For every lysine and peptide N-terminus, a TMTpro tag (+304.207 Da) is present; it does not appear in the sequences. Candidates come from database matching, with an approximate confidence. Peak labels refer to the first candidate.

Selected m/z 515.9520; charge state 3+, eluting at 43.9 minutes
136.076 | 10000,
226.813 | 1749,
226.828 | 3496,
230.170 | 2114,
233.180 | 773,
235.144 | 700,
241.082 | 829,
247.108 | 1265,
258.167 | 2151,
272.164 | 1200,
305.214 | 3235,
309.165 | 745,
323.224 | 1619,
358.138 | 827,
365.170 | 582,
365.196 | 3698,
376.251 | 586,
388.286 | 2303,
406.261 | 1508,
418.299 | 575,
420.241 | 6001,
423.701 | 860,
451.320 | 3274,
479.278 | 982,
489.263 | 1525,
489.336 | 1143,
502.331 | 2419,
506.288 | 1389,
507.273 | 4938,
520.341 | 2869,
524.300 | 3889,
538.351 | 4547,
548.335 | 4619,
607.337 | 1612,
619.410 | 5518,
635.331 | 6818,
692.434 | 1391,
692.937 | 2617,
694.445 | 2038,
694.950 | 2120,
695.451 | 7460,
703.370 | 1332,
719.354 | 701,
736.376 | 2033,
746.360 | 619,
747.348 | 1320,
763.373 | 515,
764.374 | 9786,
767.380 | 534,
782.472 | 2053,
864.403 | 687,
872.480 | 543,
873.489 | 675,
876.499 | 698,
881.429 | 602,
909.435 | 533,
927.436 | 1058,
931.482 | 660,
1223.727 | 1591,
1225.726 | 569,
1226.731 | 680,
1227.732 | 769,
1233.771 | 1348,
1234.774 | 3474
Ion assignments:
136.076 → immonium Y
764.374 → b4
635.331 → b3
420.241 → b1
619.410 → y3
507.273 → b2
451.320 → y1
305.214 → whole tag
520.341 → y2
502.331 → y2-H2O
782.472 → y4
736.376 → a4
607.337 → a3
489.263 → b2-H2O
747.348 → b4-NH3
927.436 → b5
479.278 → a2
746.360 → b4-H2O
909.435 → b5-H2O
Proposed peptide: DSQEYVS[Dehydrated]K, likely
Neutral mass: 1544.834 Da

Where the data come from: The peptides result from digestion with trypsin. MS/MS acquired on Orbitrap Fusion Lumos.